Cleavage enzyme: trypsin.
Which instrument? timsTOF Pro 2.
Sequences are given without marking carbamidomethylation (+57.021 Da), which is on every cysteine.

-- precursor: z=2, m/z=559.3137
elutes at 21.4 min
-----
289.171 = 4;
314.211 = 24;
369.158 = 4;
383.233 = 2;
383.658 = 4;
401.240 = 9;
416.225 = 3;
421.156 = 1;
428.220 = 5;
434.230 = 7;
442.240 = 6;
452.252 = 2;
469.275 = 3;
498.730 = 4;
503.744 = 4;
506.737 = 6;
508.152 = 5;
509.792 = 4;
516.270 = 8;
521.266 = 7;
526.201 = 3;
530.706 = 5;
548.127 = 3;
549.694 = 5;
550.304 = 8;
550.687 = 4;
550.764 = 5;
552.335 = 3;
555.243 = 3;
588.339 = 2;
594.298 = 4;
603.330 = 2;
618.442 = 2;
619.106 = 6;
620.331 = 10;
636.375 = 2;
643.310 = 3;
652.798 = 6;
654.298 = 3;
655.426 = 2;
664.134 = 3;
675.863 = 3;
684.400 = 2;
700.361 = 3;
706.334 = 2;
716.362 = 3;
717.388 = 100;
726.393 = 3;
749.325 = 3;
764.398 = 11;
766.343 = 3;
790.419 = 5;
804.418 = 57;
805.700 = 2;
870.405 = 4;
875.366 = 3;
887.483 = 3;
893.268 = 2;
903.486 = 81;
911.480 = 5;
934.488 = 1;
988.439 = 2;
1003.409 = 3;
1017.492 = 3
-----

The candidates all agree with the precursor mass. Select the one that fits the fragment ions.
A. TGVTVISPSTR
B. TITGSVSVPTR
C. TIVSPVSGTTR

Choice C, TIVSPVSGTTR.

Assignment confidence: near certain
Peak annotations:
- 434.230: y4
- 521.266: y5
- 620.331: y6
- 717.388: y7
- 804.418: y8
- 903.486: y9
- 452.252: y9(2+)
- 314.211: b3
- 401.240: b4
- 684.400: b7
- 416.225: y4-H2O
- 700.361: y7-NH3
- 383.233: b4-H2O
- 550.304: precursor-H2O(2+)